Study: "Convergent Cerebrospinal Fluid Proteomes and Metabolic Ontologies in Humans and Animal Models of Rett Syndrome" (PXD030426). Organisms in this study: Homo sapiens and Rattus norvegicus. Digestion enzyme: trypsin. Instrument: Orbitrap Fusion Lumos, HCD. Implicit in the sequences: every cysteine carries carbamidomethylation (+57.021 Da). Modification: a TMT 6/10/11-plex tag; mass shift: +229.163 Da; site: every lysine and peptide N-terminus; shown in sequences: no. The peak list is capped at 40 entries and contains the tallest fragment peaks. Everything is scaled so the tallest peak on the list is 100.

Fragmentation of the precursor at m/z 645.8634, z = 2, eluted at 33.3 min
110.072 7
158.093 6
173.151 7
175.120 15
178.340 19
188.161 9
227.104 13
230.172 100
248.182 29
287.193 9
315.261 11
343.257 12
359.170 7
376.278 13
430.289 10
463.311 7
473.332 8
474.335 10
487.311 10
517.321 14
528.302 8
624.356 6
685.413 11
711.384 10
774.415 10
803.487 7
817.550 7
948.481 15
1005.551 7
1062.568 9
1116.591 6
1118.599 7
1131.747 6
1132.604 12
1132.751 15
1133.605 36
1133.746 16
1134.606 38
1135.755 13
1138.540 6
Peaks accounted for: none
Interpretation: unassigned